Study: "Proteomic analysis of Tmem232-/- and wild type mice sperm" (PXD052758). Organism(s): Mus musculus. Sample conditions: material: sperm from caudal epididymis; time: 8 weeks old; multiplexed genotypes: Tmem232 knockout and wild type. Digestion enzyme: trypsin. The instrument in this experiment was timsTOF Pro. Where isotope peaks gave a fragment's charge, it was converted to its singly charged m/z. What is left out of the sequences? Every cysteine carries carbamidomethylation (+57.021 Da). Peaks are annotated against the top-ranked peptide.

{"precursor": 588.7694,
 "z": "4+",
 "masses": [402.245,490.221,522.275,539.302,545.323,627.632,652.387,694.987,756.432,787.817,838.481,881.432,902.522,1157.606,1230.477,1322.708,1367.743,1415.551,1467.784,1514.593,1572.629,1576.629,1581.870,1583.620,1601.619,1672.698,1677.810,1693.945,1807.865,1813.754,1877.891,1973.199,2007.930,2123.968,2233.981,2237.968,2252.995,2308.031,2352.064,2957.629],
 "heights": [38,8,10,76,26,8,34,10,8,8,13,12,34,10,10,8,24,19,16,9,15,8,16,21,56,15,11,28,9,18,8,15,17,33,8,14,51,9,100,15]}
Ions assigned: y3 +NLR = 402.25, y4 +H = 539.30, y5 +L = 652.39, y7 +SV = 838.48, y14 = 1677.81, y16 +AE = 1877.89, y18 +DM = 2123.97, y19 +E = 2253.00, b13 = 1514.59, b14 +S = 1601.62, b16 +VL = 1813.75, y4-17 = 522.28, b14-18 = 1583.62, precursor = 2352.06
Putative peptide: VEDMAELTCLNEASVLHNLR and a calcium ion in place of two protons (+37.947 Da), position not fixed by the fragments (low, 40%)